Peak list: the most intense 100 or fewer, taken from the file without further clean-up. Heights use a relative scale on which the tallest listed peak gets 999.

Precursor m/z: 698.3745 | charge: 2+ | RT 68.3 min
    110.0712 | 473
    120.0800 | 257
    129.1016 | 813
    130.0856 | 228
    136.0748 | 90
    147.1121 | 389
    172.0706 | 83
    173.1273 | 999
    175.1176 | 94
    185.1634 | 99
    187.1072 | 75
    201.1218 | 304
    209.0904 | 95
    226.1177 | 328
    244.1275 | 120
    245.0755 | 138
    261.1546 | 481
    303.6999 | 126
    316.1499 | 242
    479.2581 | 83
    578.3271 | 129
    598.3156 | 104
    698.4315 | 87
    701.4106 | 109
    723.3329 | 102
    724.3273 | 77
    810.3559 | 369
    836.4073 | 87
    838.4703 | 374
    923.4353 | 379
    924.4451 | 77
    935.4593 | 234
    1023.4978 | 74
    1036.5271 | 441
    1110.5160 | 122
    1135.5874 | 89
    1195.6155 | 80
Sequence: SIDELHDLLVNK, 99%
Elemental formula: C61H102N16O21
Precursor mass error: -4.4 ppm
Cleavages seen: 9 of 11
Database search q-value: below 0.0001
Protein match: Glutamyl-tRNA(Gln) amidotransferase subunit A (gatA, Q8DSG5)
Observed mass: 1394.734 Da
Residues whose order the peaks leave open: S1-I2, E4-L5
Annotation: 173.13 is a2, 129.10 is y1-H2O, 261.15 is y2, 110.07 is imm. H, 1036.53 is b9, 147.11 is y1, 923.44 is b8, 838.47 is y7, 810.36 is b7, 201.12 is b2, 316.15 is b3, 130.09 is y1-NH3, 245.08 is internal DE, 244.13 is y2-NH3, 701.41 is y6, 598.32 is y10^2+, 1135.59 is b10, 479.26 is internal LHDL, 1195.62 is y10, 924.45 is b8 isotope

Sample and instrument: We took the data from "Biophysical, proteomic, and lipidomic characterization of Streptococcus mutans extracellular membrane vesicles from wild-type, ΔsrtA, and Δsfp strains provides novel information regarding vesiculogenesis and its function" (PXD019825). This one is from Streptococcus mutans serotype C. Bligh and Dyer protein extraction, trypsin/Lys-C digestion, nanoLC on C18 with a 260 min gradient, Q Exactive HF Orbitrap, label-free, data-dependent acquisition. Sample conditions: material: cytoplasmic membrane; medium: Terleckyj defined medium; genotype: sfp deletion. Digestion of the proteins employed trypsin. The experiment used Q Exactive HF as its mass spectrometer.